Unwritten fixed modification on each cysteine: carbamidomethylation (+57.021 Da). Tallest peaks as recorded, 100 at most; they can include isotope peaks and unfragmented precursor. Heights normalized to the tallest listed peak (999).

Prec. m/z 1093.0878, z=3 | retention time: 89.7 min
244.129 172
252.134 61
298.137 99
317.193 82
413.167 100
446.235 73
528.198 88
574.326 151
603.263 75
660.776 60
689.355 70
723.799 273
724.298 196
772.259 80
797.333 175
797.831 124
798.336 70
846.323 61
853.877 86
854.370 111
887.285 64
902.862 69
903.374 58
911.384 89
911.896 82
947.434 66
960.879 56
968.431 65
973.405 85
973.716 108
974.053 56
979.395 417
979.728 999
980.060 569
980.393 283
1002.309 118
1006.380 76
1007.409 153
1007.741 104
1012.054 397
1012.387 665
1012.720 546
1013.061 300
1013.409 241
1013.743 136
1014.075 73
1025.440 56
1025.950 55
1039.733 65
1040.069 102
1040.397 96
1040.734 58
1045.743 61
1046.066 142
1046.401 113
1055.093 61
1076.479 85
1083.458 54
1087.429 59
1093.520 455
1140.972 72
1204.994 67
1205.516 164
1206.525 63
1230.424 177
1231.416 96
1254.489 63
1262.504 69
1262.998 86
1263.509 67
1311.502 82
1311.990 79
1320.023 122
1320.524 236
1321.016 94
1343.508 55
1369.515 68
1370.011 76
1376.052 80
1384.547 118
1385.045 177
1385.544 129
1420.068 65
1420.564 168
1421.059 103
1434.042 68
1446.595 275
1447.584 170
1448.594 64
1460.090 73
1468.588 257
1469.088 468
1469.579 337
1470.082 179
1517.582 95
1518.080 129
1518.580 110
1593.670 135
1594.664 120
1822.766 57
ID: AATPAEDDEDDDIDLFGS[+79.9663]DEEEEDKEAAR
Conf.: 99%
Elemental formula: C129H194N33O65P
Explained intensity: 56%
Bond coverage: 12 of 28
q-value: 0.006
Measured neutral mass: 3276.242 Da
Residues whose order the peaks leave open: A1-T3, P4-D7, D8-D14, F16-S18, A27-R29
Peak labels: b3 244.129, PAE internal 298.137, y3 317.193, PAED internal 413.167, y4 446.235, y5 574.326, y10^2+ 603.263, y11^2+ 660.776, y6 689.355, y13-H3PO4^2+ 723.799, y13-H3PO4^2+ isotope 724.298, y14-H3PO4^2+ 797.333, y14-H3PO4^2+ isotope 797.831, y14-H3PO4^2+ 2nd isotope 798.336, y14^2+ 846.323, y15-H3PO4^2+ 853.877, y15^2+ 902.862, y16-H3PO4^2+ 911.384, y8 947.434, y26^3+ 1012.054, y26^3+ isotope 1012.387, y26^3+ 2nd isotope 1012.720, y26^3+ 3rd isotope 1013.061, y18-H3PO4^2+ 1025.440, y18-H3PO4^2+ isotope 1025.950, y9 1076.479, precursor-NH3^3+ 1087.429, y21-H3PO4^2+ 1204.994, y10 1205.516, y10 isotope 1206.525, y22-H3PO4^2+ 1262.504, y22-H3PO4^2+ isotope 1262.998, y22-H3PO4^2+ 2nd isotope 1263.509, y22^2+ 1311.502, y23-H3PO4^2+ 1320.023, y23-H3PO4^2+ isotope 1320.524, y23-H3PO4^2+ 2nd isotope 1321.016, y24-H3PO4^2+ 1384.547, y24-H3PO4^2+ isotope 1385.045, y24-H3PO4^2+ 2nd isotope 1385.544, y25-H3PO4^2+ 1420.068, y25-H3PO4^2+ isotope 1420.564, y25-H3PO4^2+ 2nd isotope 1421.059, y13-H3PO4 1446.595, y26-H3PO4^2+ 1468.588, y26-H3PO4^2+ isotope 1469.088, y26-H3PO4^2+ 2nd isotope 1469.579, y26-H3PO4^2+ 3rd isotope 1470.082, y26^2+ 1517.582, y26^2+ isotope 1518.080, y26^2+ 2nd isotope 1518.580, y14-H3PO4 1593.670, y14-H3PO4 isotope 1594.664

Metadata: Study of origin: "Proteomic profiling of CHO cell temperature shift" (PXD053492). The sample is from Cricetulus griseus. Sample conditions: strain: CHO-K1 (monoclonal antibody producing); material: cells; medium: SFM-II; treatment: temperature shift to 31 °C. The proteins underwent trypsin digestion. Mass spectrometer Orbitrap Eclipse, fragmentation HCD.